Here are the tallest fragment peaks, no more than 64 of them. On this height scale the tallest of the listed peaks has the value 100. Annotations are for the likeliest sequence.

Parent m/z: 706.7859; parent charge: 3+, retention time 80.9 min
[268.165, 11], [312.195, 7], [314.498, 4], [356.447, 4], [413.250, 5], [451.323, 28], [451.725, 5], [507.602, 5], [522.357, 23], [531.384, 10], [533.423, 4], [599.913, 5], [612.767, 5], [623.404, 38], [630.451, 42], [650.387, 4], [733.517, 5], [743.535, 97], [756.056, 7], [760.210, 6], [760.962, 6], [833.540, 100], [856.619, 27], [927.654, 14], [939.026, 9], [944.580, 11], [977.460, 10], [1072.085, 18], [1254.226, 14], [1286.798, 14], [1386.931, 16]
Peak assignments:
451.323,y1 +K[+304.2071]
522.357,y2 +A
623.404,y3 +T
833.540,y5 +PL
531.384,b2 +[+304.2071]-LL
630.451,b3 +V
743.535,b4 +I
856.619,b5 +L
927.654,b6 +A
944.580,y6-17
Candidates, best first:
1) [+304.2071]-LLVILATEQPLTAK[+304.2071] 99%
Error: +1.8 ppm
Bonds covered: 9 of 13
From protein: Nucleotide exchange factor SIL1 (SIL1, Q9H173)
Location: 273-286
Organism: Homo sapiens
Observed mass: 2117.336 Da

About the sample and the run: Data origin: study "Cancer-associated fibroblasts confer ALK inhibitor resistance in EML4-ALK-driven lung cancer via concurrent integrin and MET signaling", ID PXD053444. Sample origin: Homo sapiens. The sample: run type: fraction series; extract: whole proteome (no phospho-enrichment); tmt channels: vehicle (DMSO) or ALK inhibitor (AL1), monoculture or coculture with fibroblasts, 4 replicates each; fraction: 10. The digestion used trypsin. Recorded on Q Exactive.